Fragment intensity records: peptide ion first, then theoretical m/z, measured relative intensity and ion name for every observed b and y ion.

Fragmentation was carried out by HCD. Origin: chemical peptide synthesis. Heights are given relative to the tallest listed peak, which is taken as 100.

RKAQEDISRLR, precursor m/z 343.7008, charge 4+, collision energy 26
175.119;12 = y1
178.624;7 = b3 2+
242.653;1 = b4 2+
266.172;9 = y4 2+
285.203;11 = b2
288.203;8 = y2
307.174;3 = b5 2+
322.714;75 = y5 2+
356.240;6 = b3
362.200;13 = b9 3+
363.200;2 = y9 3+
364.688;30 = b6 2+
380.227;56 = y6 2+
399.895;3 = b10 3+
405.898;6 = y10 3+
421.230;3 = b7 2+
444.749;100 = y7 2+
484.299;5 = b4
508.778;19 = y8 2+
544.296;13 = y9 2+
608.344;4 = y10 2+
728.369;2 = b6

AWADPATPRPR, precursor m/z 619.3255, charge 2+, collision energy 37
175.119;11 = y1
258.124;20 = b2
272.172;5 = y2
313.690;2 = y5 2+
329.161;2 = b3
349.209;1 = y6 2+
397.735;100 = y7 2+
444.188;2 = b4
455.249;2 = y8 2+
490.767;2 = y9 2+
525.326;6 = y4
583.807;2 = y10 2+
626.373;4 = y5
697.410;4 = y6
794.463;23 = y7
909.490;3 = y8
980.527;3 = y9

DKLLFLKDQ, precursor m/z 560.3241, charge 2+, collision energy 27
147.076;15 = y1
244.129;92 = b2
262.103;13 = y2
357.213;88 = b3
390.198;55 = y3
429.776;3 = b7 2+
470.297;58 = b4
487.289;32 = b8 2+
502.811;51 = y8 2+
503.282;52 = y4
617.366;38 = b5
650.351;94 = y5
730.450;35 = b6
763.435;100 = y6
858.545;15 = b7
876.519;75 = y7
973.572;10 = b8

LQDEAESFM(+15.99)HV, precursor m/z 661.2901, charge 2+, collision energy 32
242.150;88 = b2
255.145;97 = y2
357.177;34 = b3
402.181;38 = y3
486.219;6 = b4
549.249;22 = y4
557.257;3 = b5
636.281;64 = y5
686.299;2 = b6
765.324;33 = y6
836.361;46 = y7
965.403;26 = y8
1080.430;100 = y9
1208.489;3 = y10

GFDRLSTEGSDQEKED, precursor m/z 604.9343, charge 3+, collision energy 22
134.045;71 = y1
205.097;14 = b2
263.087;21 = y2
324.645;14 = y5 2+
382.159;29 = y6 2+
389.198;10 = b7 2+
391.182;46 = y3
425.675;35 = y7 2+
453.719;60 = b8 2+
454.186;40 = y8 2+
476.225;11 = b4
482.230;32 = b9 2+
518.707;13 = y9 2+
520.225;54 = y4
525.746;32 = b10 2+
569.231;8 = y10 2+
583.260;37 = b11 2+
589.309;39 = b5
647.289;29 = b12 2+
648.284;43 = y5
676.341;44 = b6
711.810;18 = b13 2+
747.339;8 = y13 2+
763.310;58 = y6
775.858;20 = b14 2+
777.389;47 = b7
804.853;44 = y14 2+
840.379;84 = b15 2+
850.342;41 = y7
906.432;71 = b8
907.364;100 = y8
963.453;32 = b9
1036.406;14 = y9
1050.485;18 = b10
1165.512;7 = b11

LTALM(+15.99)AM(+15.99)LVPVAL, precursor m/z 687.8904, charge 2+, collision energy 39
132.102;94 = y1
203.139;100 = y2
215.139;23 = b2
286.176;31 = b3
302.207;14 = y3
399.260;97 = y4
498.329;6 = y5
546.296;23 = b5
617.333;57 = b6
764.368;94 = b7
877.452;37 = b8
976.521;9 = y9

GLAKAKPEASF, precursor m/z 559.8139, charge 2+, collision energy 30
166.086;42 = y1
171.113;100 = b2
242.150;19 = b3
253.118;44 = y2
370.245;9 = b4
398.240;6 = b8 2+
433.758;20 = b9 2+
439.243;26 = y8 2+
441.282;29 = b5
474.761;57 = y9 2+
477.274;47 = b10 2+
531.303;6 = y10 2+
550.251;52 = y5
569.377;19 = b6
678.346;19 = y6
749.383;70 = y7
795.472;15 = b8
866.509;27 = b9
877.478;34 = y8
948.515;33 = y9
953.541;12 = b10

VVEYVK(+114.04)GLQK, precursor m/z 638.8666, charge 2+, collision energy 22
147.113;17 = y1
199.144;62 = b2
275.171;11 = y2
328.187;36 = b3
388.255;4 = y3
393.745;1 = y6 2+
445.277;52 = y4
475.277;11 = y7 2+
491.250;30 = b4
539.798;82 = y8 2+
589.332;31 = y9 2+
590.318;22 = b5
687.415;57 = y5
786.483;39 = y6
832.456;27 = b6
889.478;3 = b7
949.547;66 = y7
1002.562;10 = b8
1078.589;100 = y8
1130.620;18 = b9
1177.658;4 = y9

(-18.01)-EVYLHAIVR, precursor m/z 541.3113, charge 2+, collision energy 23
175.119;17 = y1
274.187;20 = y2
298.187;58 = y5 2+
354.729;31 = y6 2+
374.171;29 = b3
387.271;29 = y3
436.261;37 = y7 2+
458.309;87 = y4
487.255;10 = b4
595.367;100 = y5
624.314;47 = b5
695.351;24 = b6
708.452;12 = y6
808.435;15 = b7
871.515;3 = y7
907.504;14 = b8

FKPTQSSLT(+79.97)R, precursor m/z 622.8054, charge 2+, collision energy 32
175.119;16 = y1
276.171;80 = b2
485.224;35 = y8 2+
643.281;9 = y5
889.478;17 = b8
969.440;100 = y8